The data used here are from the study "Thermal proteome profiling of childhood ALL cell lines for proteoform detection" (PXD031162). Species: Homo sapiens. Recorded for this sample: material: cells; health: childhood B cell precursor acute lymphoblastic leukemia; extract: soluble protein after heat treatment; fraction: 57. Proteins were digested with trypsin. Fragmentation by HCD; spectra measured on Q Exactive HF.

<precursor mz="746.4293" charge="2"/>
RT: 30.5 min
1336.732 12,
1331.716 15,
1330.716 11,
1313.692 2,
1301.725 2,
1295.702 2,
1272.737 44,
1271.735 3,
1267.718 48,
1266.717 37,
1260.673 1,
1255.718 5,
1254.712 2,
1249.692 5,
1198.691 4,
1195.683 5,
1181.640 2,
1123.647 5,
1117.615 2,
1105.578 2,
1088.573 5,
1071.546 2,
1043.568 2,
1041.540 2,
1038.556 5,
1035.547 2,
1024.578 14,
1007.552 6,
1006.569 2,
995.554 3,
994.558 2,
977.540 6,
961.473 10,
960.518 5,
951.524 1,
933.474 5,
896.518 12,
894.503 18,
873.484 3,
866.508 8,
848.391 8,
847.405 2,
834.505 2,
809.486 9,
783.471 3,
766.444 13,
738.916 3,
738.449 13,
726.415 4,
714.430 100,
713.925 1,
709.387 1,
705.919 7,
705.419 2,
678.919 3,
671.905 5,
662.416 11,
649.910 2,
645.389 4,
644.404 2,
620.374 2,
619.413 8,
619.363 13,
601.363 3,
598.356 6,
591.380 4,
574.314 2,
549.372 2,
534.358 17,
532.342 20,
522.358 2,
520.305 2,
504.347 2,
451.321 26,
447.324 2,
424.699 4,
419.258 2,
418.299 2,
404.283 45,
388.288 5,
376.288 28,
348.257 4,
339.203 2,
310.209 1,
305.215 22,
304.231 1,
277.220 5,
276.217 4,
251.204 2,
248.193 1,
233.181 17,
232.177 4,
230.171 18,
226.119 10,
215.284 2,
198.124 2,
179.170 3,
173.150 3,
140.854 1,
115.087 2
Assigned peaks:
451.321 → y1
598.356 → y2
726.415 → y3
873.484 → y4
960.518 → y5
1088.573 → y6
404.283 → b1
532.342 → b2
766.444 → b4
894.503 → b5
1041.540 → b6
534.358 → y2-CH4SO
662.416 → y3-CH4SO
709.387 → y3-NH3
809.486 → y4-CH4SO
896.518 → y5-CH4SO
1024.578 → y6-CH4SO
1071.546 → y6-NH3
601.363 → b3-H2O
977.540 → b6-CH4SO
376.288 → a1
504.347 → a2
591.380 → a3
738.449 → a4
866.508 → a5
714.430 → p-CH4SO(2+)
305.215 → intact tag
Matches:
1) [TMTpro]-VQSFQM[Oxidation]K[TMTpro]: 99%
Modified residues: a TMTpro tag on the N-terminus, oxidation on M6 and a TMTpro tag on K7; Calculated monoisotopic mass: 1490.8412 Da; Matched intensity: 49%; Protein match: Vacuolar protein sorting-associated protein 35 (VPS35, Q96QK1); Precursor neutral mass: 1490.844 Da; Order not shown by the fragments: none